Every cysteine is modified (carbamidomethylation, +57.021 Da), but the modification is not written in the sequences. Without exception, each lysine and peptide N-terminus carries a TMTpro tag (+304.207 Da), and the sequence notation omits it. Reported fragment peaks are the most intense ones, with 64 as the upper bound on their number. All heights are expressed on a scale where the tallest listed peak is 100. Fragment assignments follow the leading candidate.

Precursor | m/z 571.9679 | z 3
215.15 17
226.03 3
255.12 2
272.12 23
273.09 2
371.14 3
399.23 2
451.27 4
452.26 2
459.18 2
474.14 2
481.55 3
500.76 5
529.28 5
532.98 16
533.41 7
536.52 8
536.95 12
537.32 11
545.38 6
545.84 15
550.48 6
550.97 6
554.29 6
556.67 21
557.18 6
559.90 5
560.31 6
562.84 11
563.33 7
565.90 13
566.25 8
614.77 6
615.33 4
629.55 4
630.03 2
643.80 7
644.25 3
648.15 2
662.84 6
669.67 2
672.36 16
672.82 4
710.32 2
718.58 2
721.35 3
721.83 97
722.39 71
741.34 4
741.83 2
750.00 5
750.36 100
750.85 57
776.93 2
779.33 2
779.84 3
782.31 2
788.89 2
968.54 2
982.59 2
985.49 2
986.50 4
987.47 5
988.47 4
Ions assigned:
m/z 215.15: y2 +PV
m/z 272.12: y3 +G
m/z 371.14: y4 +V
m/z 556.67: y12++
m/z 615.33: b9++
m/z 643.80: b10++ +G
m/z 672.36: b11++ +G
m/z 721.83: b12++ +V
m/z 750.36: b13++ +G
m/z 565.90: prec-H2O+++
Top candidate: VQAPDHGYGGGVGPV
Confidence in the match: 90%
Modifications: only the fixed ones
Elemental formula: C70[13C]7H117N19[15N]2O23
Theoretical neutral mass: 1712.8807 Da
Error: +0.7 ppm
Explained intensity: 45%
Bonds covered: 6 of 14
Protein: Glutamate permease (KY5_5907c, A0A291QHK8)
Protein's organism: Streptomyces formicae
Precursor neutral mass: 1712.882 Da

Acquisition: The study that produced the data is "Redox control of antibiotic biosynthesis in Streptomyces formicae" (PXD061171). The sample was sourced from Streptomyces formicae. The sample: material: whole-cell biomass; medium: SFM agar; time: 5 days growth. The peptides result from digestion with trypsin. The mass spectrometer used was Orbitrap Eclipse, with CID as the fragmentation method. Fragment tolerance: 0.5 m/z.